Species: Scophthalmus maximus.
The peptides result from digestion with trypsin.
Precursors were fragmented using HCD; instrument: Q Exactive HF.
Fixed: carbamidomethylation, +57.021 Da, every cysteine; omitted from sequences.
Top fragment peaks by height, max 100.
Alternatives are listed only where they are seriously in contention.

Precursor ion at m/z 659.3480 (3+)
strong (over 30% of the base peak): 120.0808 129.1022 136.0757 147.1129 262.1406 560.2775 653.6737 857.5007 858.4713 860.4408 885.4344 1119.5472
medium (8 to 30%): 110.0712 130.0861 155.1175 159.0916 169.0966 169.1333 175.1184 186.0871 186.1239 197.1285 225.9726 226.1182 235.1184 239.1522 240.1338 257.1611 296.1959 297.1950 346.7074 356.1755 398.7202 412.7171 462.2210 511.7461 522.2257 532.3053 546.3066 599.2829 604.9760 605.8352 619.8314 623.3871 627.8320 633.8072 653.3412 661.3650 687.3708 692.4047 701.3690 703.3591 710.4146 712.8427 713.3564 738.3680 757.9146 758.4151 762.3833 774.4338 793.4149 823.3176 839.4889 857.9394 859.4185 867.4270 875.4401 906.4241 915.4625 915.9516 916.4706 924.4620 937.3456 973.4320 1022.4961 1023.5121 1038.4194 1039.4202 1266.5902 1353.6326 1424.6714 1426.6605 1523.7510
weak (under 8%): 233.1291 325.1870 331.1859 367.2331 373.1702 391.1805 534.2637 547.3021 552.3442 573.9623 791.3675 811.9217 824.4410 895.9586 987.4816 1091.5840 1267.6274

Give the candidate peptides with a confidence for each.
KGAPVVASFPHFYLAEDK
Assignment confidence: firm

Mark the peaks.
{"immonium H": 110.0712, "b3-H2O++": 120.0808, "y1-H2O": 129.1022, "y1-NH3": 130.0861, "immonium Y": 136.0757, "y1": 147.1129, "b2-NH3": 169.0966, "internal PV-CO": 169.1333, "b2": 186.1239, "internal PV": 197.1285, "internal GAP": 226.1182, "internal PH": 235.1184, "b3-H2O": 239.1522, "b3-NH3": 240.1338, "b3": 257.1611, "y2": 262.1406, "internal PVV": 296.1959, "internal GAPV": 325.1870, "b8-H2O++": 346.7074, "internal APVV": 367.2331, "y3-H2O": 373.1702, "y3": 391.1805, "y4": 462.2210, "y8++": 511.7461, "b11++": 546.3066, "b6": 552.3442, "y9++": 560.2775, "y15+++": 573.9623, "b12++": 619.8314, "b7": 623.3871, "y10++": 633.8072, "precursor-H2O+++": 653.3412, "precursor-NH3+++": 653.6737, "b8-H2O": 692.4047, "b13++": 701.3690, "b8": 710.4146, "y12++": 712.8427, "y6": 738.3680, "b14++": 757.9146, "b14++ isotope": 758.4151, "y13++": 762.3833, "b15++": 793.4149, "y14++": 811.9217, "b9-H2O": 839.4889, "b9": 857.5007, "b16++": 857.9394, "y15++": 860.4408, "y7-H2O": 867.4270, "y7": 885.4344, "y16++": 895.9586, "b17++": 915.4625, "y17-NH3++": 915.9516, "y17++": 924.4620, "y8": 1022.4961, "b11": 1091.5840, "y9": 1119.5472, "y10": 1266.5902, "y11": 1353.6326, "y12": 1424.6714, "y13": 1523.7510}